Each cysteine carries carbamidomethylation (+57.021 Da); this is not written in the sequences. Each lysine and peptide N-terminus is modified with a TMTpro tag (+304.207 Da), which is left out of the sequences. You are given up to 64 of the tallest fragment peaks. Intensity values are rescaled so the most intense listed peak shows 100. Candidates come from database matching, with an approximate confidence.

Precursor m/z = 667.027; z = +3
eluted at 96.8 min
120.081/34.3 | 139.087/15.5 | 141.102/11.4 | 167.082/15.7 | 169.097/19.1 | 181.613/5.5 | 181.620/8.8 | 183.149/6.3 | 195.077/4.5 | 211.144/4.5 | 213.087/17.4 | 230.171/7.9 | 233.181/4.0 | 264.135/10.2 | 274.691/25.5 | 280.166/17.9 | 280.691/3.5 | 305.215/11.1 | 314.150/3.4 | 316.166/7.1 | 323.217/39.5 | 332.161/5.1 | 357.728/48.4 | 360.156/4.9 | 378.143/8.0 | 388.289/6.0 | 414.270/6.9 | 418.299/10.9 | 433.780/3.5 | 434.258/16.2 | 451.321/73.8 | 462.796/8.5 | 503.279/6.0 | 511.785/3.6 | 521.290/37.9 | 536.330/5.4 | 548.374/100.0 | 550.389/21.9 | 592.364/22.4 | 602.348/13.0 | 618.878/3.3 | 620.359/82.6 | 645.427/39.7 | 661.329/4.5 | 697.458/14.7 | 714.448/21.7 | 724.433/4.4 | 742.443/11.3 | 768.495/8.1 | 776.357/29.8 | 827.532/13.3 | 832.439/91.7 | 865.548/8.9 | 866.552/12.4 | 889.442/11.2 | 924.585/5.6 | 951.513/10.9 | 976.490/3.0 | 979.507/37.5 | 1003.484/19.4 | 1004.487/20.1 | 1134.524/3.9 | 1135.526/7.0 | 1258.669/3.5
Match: LY[Phospho]DLNMPAFVK
Confidence: secure
Bond coverage: 10 of 10
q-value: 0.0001
Species: Mus musculus
Observed mass: 1998.059 Da
Residues whose order the peaks leave open: none
Labelled peaks: F immonium at 120.081; tag ion at 305.215; internal PAF at 316.166; b1 at 418.299; y1 at 451.321; y2 at 550.389; b2 at 661.329; y3 at 697.458; y4 at 768.495; b3 at 776.357; y5 at 865.548; b4 at 889.442; b5 at 1003.484; b5 13C at 1004.487; b6 at 1134.524

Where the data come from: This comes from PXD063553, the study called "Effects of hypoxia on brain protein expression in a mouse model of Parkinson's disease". Sample origin: Mus musculus. Digest: trypsin. Tandem mass spectra were obtained by HCD.